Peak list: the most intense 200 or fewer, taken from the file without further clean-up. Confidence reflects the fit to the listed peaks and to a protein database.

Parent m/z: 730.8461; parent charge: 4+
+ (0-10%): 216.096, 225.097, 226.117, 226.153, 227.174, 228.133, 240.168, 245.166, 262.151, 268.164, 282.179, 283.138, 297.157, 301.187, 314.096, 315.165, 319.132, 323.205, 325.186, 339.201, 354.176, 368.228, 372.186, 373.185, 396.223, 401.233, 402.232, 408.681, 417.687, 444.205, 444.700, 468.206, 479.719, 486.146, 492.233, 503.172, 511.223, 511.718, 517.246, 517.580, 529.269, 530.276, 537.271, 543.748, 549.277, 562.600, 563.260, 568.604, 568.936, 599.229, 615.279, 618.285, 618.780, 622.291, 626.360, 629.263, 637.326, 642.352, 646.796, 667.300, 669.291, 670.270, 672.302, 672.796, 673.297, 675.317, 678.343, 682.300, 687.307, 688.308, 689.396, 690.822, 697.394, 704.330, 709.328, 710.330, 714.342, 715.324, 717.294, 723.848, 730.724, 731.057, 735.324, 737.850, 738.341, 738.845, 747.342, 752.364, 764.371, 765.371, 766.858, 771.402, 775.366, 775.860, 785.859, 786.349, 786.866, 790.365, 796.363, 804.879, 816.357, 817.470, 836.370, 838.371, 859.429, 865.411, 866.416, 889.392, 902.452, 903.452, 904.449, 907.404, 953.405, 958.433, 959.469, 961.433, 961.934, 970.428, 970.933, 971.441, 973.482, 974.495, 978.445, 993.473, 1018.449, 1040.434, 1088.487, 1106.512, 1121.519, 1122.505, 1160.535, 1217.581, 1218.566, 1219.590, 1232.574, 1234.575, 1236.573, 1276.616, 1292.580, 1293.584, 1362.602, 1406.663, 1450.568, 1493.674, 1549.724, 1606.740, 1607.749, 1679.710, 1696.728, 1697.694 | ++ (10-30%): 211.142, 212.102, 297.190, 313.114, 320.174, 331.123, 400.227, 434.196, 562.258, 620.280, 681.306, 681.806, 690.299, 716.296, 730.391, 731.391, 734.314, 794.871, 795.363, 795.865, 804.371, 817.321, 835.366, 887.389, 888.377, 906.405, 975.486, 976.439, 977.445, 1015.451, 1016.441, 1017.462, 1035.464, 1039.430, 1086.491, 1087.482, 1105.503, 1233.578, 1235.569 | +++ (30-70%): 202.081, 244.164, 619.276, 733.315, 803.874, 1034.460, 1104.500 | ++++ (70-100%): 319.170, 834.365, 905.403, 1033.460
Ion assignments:
* 262.151 = y2 +SR
* 319.170 = y3 +G
* 434.196 = y4 +D
* 562.258 = y5 +Q
* 619.276 = y6 +G
* 733.315 = y7 +N
* 834.365 = y8 +T
* 417.687 = y8++
* 905.403 = y9 +A
* 976.439 = y10 +A
* 1033.460 = y11 +G
* 1104.500 = y12 +A
* 1217.581 = y13 +I
* 202.081 = b2 +NS
* 331.123 = b3 +E
* 503.172 = b5 +GD
* 1039.430 = b10
* 1235.569 = b12 +PV
* 618.285 = b12++
* 1292.580 = b13 +G
* 646.796 = b13++
* 1549.724 = b16 +SLG
* 775.366 = b16++
* 1606.740 = b17 +G
* 803.874 = b17++
* 716.296 = y7-NH3
* 816.357 = y8-H2O
* 408.681 = y8-H2O++
* 887.389 = y9-H2O
* 888.377 = y9-NH3
* 444.205 = y9-H2O++
* 958.433 = y10-H2O
* 479.719 = y10-H2O++
* 1015.451 = y11-H2O
* 1016.441 = y11-NH3
* 1086.491 = y12-H2O
* 543.748 = y12-H2O++
* 313.114 = b3-H2O
* 314.096 = b3-NH3
* 486.146 = b5-NH3
* 599.229 = b6-NH3
* 670.270 = b7-NH3
* 511.223 = b10-H2O++
* 1362.602 = b14-NH3
* 681.306 = b14-H2O++
* 737.850 = b15-H2O++
* 738.341 = b15-NH3++
* 766.858 = b16-NH3++
* 794.871 = b17-H2O++
* 211.142 = PI internal
* 212.102 = GGP internal
* 216.096 = TN internal
* 225.097 = HS internal
* 228.133 = LGG internal
* 268.164 = GPI internal
* 282.179 = PIA internal
* 315.165 = GSLG internal
* 325.186 = LGGP internal
* 339.201 = GPIA internal
* 320.174 = y3 13C
* 563.260 = y5 13C
* 620.280 = y6 13C
* 681.806 = b14-H2O++ 13C
* 717.294 = y7-NH3 13C
* 734.314 = y7 13C
* 735.324 = y7 13C2
* 738.845 = b15-NH3++ 13C
* 775.860 = b16++ 13C
* 804.371 = b17++ 13C
* 804.879 = b17++ 13C2
* 835.366 = y8 13C
* 836.370 = y8 13C2
* 906.405 = y9 13C
* 907.404 = y9 13C2
* 977.445 = y10 13C
* 978.445 = y10 13C2
* 1034.460 = y11 13C
* 1035.464 = y11 13C2
* 1040.434 = b10 13C
* 1105.503 = y12 13C
* 1106.512 = y12 13C2
* 1236.573 = b12 13C
* 1293.584 = b13 13C
* 1607.749 = b17 13C
Candidate sequences:
- NSEGDLAQHSPVGSLGGPIAGAATNGQDGSR - firm
Modifications: none
Formula: C118H190N40O47
Monoisotopic mass: 2919.3707 Da
Precursor error: -5.3 ppm
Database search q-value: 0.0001
Organism: Nitrospira moscoviensis
Precursor neutral mass: 2919.355 Da
Stretches of unproven order: N1-S2, G4-D5, L6-S10, P11-V12, S14-G16, S30-R31

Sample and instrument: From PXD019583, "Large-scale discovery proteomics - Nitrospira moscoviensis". Taxonomy: Nitrospira moscoviensis. Recorded for this sample: run type: fraction series; strain: M-1; genome: NZ_CP011801.1; material: cells; medium: NOB mineral salts medium with nitrite; setting: membrane bioreactor, steady state; extract: soluble protein fraction, high pH reversed-phase fractionated; fraction: high pH fraction 4. The peptides result from digestion with trypsin. Analysis was carried out on Q Exactive.